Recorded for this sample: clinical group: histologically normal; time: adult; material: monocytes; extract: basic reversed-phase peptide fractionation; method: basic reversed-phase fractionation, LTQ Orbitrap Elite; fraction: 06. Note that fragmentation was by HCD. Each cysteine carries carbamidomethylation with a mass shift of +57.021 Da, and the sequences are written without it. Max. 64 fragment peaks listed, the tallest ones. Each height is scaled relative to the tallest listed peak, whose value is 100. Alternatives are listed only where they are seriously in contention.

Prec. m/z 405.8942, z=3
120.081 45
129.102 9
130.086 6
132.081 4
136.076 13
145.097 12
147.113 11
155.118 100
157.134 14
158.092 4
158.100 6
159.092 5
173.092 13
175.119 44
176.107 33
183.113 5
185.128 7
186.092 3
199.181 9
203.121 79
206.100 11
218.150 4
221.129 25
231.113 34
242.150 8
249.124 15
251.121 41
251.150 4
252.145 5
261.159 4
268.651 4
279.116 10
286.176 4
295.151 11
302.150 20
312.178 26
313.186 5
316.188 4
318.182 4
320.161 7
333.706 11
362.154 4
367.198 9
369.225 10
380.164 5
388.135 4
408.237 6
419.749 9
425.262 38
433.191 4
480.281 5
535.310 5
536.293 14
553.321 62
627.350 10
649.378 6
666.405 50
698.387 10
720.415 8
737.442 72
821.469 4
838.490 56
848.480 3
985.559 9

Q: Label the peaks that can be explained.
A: 175.119 [y1 +R] | 312.178 [y2 +H] | 425.262 [y3 +L] | 553.321 [y4 +Q] | 666.405 [y5 +L] | 333.706 [y5(2+)] | 737.442 [y6 +A] | 369.225 [y6(2+)] | 838.490 [y7 +T] | 419.749 [y7(2+)] | 985.559 [y8 +F] | 231.113 [b2 +VM] | 158.092 [y1-17] | 295.151 [y2-17] | 408.237 [y3-17] | 535.310 [y4-18] | 536.293 [y4-17] | 268.651 [y4-17(2+)] | 649.378 [y5-17] | 720.415 [y6-17] | 821.469 [y7-17] | 203.121 [a2] | 145.097 [TA-28 internal] | 157.134 [AL-28 internal] | 173.092 [TA internal] | 185.128 [AL internal] | 221.129 [FT-28 internal] | 242.150 [LQ internal] | 249.124 [FT internal] | 251.121 [MF-28 internal] | 251.150 [LH internal] | 279.116 [MF internal] | 286.176 [TAL internal] | 302.150 [FTA-18 internal] | 313.186 [ALQ internal] | 320.161 [FTA internal] | 362.154 [MFT-18 internal] | 380.164 [MFT internal] | 120.081 [F immonium]

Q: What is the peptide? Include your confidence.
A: VMFTALQLHR - very high, 99%

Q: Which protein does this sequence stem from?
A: Dolichyl-diphosphooligosaccharide--protein glycosyltransferase subunit MAGT1 (MAGT1, Q9H0U3), residues 76 to 85.